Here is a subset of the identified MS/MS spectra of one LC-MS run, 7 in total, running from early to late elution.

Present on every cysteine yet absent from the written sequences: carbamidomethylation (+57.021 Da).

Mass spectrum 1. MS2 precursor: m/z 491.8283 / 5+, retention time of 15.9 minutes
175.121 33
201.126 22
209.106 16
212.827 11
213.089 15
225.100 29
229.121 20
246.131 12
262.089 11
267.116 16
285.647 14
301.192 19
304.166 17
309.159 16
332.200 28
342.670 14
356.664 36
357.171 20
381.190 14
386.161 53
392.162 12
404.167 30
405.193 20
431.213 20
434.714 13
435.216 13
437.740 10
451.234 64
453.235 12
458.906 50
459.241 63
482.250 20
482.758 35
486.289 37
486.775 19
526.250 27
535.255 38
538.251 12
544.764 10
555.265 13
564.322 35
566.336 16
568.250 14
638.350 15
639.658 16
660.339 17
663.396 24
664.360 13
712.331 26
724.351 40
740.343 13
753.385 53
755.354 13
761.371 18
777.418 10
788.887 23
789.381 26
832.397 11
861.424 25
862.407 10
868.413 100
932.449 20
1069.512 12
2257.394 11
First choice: TCHSPAHSPCHIHAHCLFER selected as M+1
Confidence: 0.99
Calculated mass: 2453.0688 Da; Residues whose order the peaks leave open: T1-C2, H3-H7, H11-I12
Assignments:
- y1, 175.121
- y2, 304.166
- y3, 451.234
- y4, 564.322
- y5, 724.351
- y6, 861.424
- y6²⁺, 431.213
- y7, 932.449
- y8, 1069.512
- y8²⁺, 535.255
- y8³⁺, 357.171
- y10²⁺, 660.339
- y11²⁺, 740.343
- y12²⁺, 788.887
- y12³⁺, 526.250
- y13²⁺, 832.397
- y13³⁺, 555.265
- b2, 262.089

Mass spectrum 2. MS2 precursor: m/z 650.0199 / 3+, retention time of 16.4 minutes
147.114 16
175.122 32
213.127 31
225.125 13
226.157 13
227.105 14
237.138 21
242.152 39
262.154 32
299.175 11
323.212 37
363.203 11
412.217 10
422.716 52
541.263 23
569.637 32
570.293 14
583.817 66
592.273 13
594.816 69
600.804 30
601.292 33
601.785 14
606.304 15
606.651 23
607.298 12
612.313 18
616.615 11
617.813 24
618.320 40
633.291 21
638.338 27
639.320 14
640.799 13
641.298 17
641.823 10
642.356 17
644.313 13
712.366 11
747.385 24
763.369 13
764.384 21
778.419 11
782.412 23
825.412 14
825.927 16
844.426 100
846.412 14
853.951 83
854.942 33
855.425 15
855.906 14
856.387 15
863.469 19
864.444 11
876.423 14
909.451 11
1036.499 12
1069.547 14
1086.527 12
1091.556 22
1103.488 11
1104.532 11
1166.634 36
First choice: LQGPEKEPPKPEQVESR
Confidence: 0.99
Calculated mass: 1947.0062 Da; Specificity: one end was not made by the enzyme; Residues whose order the peaks leave open: L1-Q2, P4-E7, P8-K10, P11-E12, Q13-E15
Assignments:
- y1, 175.122
- y2, 262.154
- y5, 618.320
- y7, 844.426
- y7²⁺, 422.716
- y10, 1166.634
- y10²⁺, 583.817
- y15²⁺, 853.951
- y15³⁺, 569.637
- b2, 242.152
- b3, 299.175
- b7, 782.412
- y5-NH3, 601.292
- y16-NH3²⁺, 909.451
- b2-NH3, 225.125
- PK internal, 226.157
- PE internal, 227.105
- PPK internal, 323.212

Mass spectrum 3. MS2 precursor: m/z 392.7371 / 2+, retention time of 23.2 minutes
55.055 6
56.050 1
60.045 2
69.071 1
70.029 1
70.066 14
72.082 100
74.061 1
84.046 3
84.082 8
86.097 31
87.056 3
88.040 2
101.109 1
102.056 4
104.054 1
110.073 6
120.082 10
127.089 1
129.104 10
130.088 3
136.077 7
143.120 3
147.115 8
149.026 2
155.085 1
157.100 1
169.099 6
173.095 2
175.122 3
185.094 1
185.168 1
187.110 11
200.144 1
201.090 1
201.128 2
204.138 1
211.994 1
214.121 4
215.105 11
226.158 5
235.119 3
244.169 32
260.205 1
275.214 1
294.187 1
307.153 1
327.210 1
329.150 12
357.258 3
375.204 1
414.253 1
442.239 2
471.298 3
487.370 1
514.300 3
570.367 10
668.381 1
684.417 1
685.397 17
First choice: VDVNLPK
Confidence: 0.98
Calculated mass: 783.4491 Da; Specificity: one end was not made by the enzyme; Residues whose order the peaks leave open: none
Assignments:
- y1, 147.115
- y2, 244.169
- y3, 357.258
- y4, 471.298
- y5, 570.367
- y6, 685.397
- b2, 215.105
- y1-H2O, 129.104
- y1-NH3, 130.088
- y2-H2O, 226.158
- a2, 187.110
- VN internal, 214.121
- DVN internal, 329.150
- imm. P, 70.066
- imm. V, 72.082
- imm. K-NH3, 84.082
- imm. L/I, 86.097
- imm. N, 87.056
- imm. D, 88.040
- imm. K, 101.109

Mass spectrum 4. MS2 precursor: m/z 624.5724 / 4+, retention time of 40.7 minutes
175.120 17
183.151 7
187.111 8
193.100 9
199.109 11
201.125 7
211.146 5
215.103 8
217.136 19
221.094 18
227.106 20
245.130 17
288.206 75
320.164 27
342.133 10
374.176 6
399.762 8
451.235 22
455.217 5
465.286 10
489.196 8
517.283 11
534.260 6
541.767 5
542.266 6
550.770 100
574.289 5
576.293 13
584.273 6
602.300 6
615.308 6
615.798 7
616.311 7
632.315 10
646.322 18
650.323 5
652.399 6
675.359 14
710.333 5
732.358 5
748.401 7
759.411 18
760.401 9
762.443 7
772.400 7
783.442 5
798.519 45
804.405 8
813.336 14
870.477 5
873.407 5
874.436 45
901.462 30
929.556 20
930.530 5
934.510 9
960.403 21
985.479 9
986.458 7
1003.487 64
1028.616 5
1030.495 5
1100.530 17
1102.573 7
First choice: IPPNYHTPPYLTAEPEVTYHR
Confidence: 0.90
Calculated mass: 2494.2281 Da; Specificity: one end was not made by the enzyme; Residues whose order the peaks leave open: I1-P2, P3-A13, T18-H20
Assignments:
- y1, 175.120
- y4, 576.293
- y5, 675.359
- y6, 804.405
- y7, 901.462
- y7²⁺, 451.235
- y8, 1030.495
- b2, 211.146
- y9-H2O²⁺, 542.266
- a2, 183.151

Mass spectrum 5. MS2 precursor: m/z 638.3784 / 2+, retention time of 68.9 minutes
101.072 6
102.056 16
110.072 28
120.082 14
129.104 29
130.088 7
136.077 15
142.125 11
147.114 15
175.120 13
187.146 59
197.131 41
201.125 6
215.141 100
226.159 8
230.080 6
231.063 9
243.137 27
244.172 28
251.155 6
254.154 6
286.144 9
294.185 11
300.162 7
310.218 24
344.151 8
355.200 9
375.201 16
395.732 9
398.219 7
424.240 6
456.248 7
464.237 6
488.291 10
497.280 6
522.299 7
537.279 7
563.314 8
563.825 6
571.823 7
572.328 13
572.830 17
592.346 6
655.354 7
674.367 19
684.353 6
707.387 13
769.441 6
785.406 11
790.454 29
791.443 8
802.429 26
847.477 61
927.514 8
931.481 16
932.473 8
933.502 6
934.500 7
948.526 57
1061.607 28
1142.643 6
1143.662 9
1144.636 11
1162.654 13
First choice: ITLTGPTNAIFK
Confidence: 0.99
Calculated mass: 1274.7234 Da; Specificity: one end was not made by the enzyme; Residues whose order the peaks leave open: P6-T7, N8-I10
Assignments:
- y1, 147.114
- y2, 294.185
- y5, 592.346
- y7, 790.454
- y7²⁺, 395.732
- y8, 847.477
- y8²⁺, 424.240
- y9, 948.526
- y10, 1061.607
- y11, 1162.654
- b2, 215.141
- y1-H2O, 129.104
- y1-NH3, 130.088
- y10-H2O²⁺, 522.299
- y11-H2O, 1144.636
- y11-H2O²⁺, 572.830
- b2-H2O, 197.131
- b3-H2O, 310.218
- a2, 187.146
- PTNAI internal, 497.280
- imm. F, 120.082

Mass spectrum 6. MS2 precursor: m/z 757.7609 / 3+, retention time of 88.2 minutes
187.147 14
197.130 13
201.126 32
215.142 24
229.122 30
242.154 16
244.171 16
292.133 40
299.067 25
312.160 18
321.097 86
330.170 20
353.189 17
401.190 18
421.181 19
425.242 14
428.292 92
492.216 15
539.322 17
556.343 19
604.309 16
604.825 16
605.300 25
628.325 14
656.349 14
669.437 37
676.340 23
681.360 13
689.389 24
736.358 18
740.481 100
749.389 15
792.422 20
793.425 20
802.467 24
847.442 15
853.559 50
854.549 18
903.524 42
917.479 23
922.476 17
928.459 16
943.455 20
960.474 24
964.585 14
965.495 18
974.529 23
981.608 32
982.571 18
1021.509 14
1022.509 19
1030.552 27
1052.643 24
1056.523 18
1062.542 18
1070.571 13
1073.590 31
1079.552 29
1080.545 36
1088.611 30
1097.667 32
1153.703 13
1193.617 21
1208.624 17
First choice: YQEALAK(+43.01)GDVTAQIALQPALK
Confidence: 0.90
Calculated mass: 2270.2270 Da; Residues whose order the peaks leave open: Y1-Q2, G8-V10, P18-K21
Assignments:
- y4, 428.292
- y5, 556.343
- y6, 669.437
- y7, 740.481
- y8, 853.559
- y9, 981.608
- y10, 1052.643
- y11, 1153.703
- b2, 292.133
- b3, 421.181
- b4, 492.216
- b5, 605.300
- b6, 676.340
- b7, 847.442
- b17²⁺, 922.476
- y5-NH3, 539.322
- y9-NH3, 964.585

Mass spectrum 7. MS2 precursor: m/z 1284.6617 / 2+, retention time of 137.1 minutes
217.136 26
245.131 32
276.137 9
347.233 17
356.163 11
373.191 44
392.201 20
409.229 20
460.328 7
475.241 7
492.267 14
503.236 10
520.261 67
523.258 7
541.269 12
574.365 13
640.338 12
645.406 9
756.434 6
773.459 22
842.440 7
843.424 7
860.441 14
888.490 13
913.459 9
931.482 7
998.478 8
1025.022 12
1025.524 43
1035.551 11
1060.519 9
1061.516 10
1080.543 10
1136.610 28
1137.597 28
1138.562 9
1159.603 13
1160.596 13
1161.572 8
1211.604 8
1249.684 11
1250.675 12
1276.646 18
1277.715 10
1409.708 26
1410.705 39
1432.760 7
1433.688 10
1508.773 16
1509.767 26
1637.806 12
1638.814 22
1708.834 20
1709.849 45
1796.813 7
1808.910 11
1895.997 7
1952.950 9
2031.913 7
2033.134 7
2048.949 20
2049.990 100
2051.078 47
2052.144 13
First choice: FPFQPGSVAEVCITFDQANLTVK
Confidence: 0.99
Calculated mass: 2567.2730 Da; Specificity: one end was not made by the enzyme; Residues whose order the peaks leave open: F1-P2, P5-V8, N19-L20, T21-K23
Assignments:
- y3, 347.233
- y5, 574.365
- y6, 645.406
- y7, 773.459
- y8, 888.490
- y9, 1035.551
- y10, 1136.610
- y11, 1249.684
- y12, 1409.708
- y13, 1508.773
- y14, 1637.806
- y19²⁺, 1025.022
- b2, 245.131
- b3, 392.201
- b4, 520.261
- b8, 860.441
- b9, 931.482
- b10, 1060.519
- b11, 1159.603
- y7-NH3, 756.434
- y20-NH3²⁺, 1080.543
- b4-NH3, 503.236
- b8-H2O, 842.440
- b8-NH3, 843.424
- b9-H2O, 913.459
- a2, 217.136
- a4, 492.267
- PFQ internal, 373.191
- PGSVAE internal, 541.269
- b10 M+1, 1061.516
- y12 M+1, 1410.705
- y13 M+1, 1509.767
- y14 M+1, 1638.814

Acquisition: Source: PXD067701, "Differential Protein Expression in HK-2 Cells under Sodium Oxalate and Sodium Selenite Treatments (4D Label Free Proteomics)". Sample origin: Homo sapiens. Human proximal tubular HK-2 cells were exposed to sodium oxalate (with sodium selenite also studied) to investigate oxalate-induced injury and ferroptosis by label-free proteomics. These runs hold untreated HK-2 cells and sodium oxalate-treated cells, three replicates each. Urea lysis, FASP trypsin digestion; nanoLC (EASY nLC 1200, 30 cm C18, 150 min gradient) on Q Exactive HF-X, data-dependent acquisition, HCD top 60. Recorded for this sample: strain: HK-2; material: cells. Proteolysis was carried out with trypsin. The technique used to fragment the peptides was HCD.